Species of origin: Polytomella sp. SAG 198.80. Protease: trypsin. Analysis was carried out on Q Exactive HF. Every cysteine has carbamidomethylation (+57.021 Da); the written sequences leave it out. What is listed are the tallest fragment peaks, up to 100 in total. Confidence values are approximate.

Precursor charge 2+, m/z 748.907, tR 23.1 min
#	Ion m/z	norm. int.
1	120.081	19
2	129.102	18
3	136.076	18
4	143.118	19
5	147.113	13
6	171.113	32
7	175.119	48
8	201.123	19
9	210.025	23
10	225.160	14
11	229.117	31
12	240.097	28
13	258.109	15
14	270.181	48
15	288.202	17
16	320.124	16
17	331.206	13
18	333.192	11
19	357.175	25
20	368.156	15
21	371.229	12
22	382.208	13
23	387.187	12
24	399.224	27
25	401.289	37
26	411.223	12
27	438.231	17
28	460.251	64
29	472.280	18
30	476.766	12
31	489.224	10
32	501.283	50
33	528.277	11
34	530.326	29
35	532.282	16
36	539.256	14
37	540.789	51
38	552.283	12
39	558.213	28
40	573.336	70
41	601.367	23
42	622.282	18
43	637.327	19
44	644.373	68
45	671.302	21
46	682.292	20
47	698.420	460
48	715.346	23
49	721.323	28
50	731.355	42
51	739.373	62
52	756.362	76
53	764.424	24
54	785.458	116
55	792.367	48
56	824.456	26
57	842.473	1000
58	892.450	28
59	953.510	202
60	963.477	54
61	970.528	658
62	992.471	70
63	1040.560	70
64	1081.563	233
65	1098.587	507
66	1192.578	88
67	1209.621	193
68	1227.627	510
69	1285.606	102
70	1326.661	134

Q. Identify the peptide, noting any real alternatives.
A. GIVEQQGSPAEIIR
Est. probability: 0.99

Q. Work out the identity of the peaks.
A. a2 143.12, b2 171.11, y1 175.12, int(VE-28) 201.12, int(VE) 229.12, int(EQ-18) 240.10, int(EQ) 258.11, b3 270.18, y2 288.20, int(VEQ) 357.18, a4 371.23, b4 399.22, y3 401.29, int(PAEI) 411.22, y9-18^2+ 476.77, y4 530.33, y10-18^2+ 540.79, y5 601.37, b6-18 637.33, y6 698.42, y7 785.46, y8-18 824.46, y8 842.47, y9-17 953.51, y9 970.53, y10-17 1081.56, y10 1098.59, b12-17 1192.58, b12 1209.62, y11 1227.63

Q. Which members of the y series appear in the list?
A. y1, y2, y3, y4, y5, y6, y7, y8, y9, y10 and y11.

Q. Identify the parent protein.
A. ABC transporter domain-containing protein (PPAR00522_LOCUS5800, A0A7S0UQV4, Polytomella parva), residues 303 to 316.

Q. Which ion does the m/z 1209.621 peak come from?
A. The signal at m/z 1209.621 is annotated b12: the first 12 residues (GIVEQQGSPAEI), charge 1+.